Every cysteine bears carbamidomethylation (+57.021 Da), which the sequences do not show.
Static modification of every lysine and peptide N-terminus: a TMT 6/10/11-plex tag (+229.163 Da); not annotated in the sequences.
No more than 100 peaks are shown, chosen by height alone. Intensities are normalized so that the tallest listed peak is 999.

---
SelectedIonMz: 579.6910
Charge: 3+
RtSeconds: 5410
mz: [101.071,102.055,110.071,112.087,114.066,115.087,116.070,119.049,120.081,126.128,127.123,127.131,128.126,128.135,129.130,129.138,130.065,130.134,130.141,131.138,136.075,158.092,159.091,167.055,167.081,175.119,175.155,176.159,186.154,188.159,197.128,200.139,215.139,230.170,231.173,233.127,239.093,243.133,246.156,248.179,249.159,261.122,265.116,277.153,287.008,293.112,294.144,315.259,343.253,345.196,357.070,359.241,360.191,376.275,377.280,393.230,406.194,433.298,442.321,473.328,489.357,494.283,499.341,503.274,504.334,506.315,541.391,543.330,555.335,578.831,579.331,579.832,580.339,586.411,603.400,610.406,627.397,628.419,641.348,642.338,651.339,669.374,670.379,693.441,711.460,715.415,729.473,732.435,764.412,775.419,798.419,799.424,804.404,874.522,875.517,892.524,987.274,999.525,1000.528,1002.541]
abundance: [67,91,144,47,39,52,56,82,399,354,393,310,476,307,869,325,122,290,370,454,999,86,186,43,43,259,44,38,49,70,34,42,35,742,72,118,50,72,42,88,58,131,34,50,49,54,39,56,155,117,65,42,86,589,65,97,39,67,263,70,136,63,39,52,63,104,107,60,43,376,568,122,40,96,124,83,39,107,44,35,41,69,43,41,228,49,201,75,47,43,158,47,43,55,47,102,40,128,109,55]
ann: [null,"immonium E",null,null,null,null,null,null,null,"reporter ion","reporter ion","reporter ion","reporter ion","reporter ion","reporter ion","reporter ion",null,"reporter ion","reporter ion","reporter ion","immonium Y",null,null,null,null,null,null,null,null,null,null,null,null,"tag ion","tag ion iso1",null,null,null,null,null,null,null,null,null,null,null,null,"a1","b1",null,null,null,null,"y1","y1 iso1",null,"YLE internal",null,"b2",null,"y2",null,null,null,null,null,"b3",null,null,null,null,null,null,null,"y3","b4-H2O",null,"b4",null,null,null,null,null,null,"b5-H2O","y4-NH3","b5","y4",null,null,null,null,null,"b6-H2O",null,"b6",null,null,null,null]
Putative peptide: IVVSTYLENLK, probability 0.99
PTMs: only the fixed ones | Calculated monoisotopic mass: 1736.0490 Da | Error: +1.3 ppm | Share of listed intensity explained: 59% | Bond coverage: 10 of 10

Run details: In terms of species, the sample is from Bos taurus. Conditions of this sample: strain: Holstein; material: blood plasma. The protease here was trypsin. The mass spectrometer used for acquisition was Q Exactive Plus.